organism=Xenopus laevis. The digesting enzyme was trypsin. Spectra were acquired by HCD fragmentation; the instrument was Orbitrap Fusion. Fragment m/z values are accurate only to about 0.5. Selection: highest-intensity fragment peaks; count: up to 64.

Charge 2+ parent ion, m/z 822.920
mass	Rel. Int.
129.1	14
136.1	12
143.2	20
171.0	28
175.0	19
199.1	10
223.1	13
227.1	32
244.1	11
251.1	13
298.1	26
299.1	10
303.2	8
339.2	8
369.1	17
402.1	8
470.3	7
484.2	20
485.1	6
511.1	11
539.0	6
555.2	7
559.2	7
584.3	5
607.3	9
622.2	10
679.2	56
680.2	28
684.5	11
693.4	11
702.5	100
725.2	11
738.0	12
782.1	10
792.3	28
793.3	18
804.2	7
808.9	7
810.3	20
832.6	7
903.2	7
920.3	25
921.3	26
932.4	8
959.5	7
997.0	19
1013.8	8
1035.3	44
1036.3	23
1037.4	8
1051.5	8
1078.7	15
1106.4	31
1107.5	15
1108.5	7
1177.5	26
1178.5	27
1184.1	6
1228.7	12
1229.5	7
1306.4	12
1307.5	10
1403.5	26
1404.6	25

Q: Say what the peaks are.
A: y1 (175.0), y2 (303.2), y3 (402.1), y5 (622.2), y6 (679.2), y7 (792.3), y8 (920.3), y9 (1035.3), y10 (1106.4), y11 (1177.5), y12 (1306.4), y13 (1403.5), y13^2 (702.5), y14^2 (738.0), b2 (171.0), b4 (339.2), b8 (725.2), y13-18^2 (693.4), a6 (511.1), immonium Y (136.1), y6+i (680.2), y7+i (793.3), y9+i (1036.3), y10+i (1107.5), y12+i (1307.5), y13+i (1404.6)

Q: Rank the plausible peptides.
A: GLAPEAADQIGGYVQR - 0.99

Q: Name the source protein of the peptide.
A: histidine--tRNA ligase (hars2.L, A0A1L8GX00), residues 277 to 292; number of other genes with the same peptide: 1.

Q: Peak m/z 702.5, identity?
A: m/z 702.5 is identified as y13^2, representing the last 13 residues (PEAADQIGGYVQR), charge 2+.

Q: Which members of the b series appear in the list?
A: b2, b4 and b8.

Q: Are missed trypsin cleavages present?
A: There are none.